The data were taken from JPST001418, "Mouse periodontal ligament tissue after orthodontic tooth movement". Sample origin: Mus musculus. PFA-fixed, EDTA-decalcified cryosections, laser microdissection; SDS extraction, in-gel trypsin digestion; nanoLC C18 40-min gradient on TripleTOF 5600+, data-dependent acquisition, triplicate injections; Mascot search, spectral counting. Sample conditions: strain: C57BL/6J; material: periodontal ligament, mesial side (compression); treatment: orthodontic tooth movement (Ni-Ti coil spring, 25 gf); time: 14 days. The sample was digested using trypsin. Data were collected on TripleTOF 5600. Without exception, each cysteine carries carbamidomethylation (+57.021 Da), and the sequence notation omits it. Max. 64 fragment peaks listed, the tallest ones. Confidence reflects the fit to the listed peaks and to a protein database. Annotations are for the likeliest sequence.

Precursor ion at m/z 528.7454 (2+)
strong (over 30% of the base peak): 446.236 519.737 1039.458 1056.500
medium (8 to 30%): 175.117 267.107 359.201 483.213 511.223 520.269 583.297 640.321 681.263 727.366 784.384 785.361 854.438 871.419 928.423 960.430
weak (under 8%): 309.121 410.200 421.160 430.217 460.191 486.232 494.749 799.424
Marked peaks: 175.12 (y1), 359.20 (y3), 446.24 (y4), 519.74 (p-H2O++), 583.30 (y5), 640.32 (y6), 681.26 (b8-NH3), 784.38 (y8), 871.42 (y9), 928.42 (y10)
Plausible peptides:
- QGSGSGHSPSR [99%]
PTMs: none
Elemental formula: C40H65N17O17
Theoretical neutral mass: 1055.4744 Da
Share of listed intensity explained: 43%
Taxon: Homo sapiens
Residues whose order the peaks leave open: G4-S5, P9-S10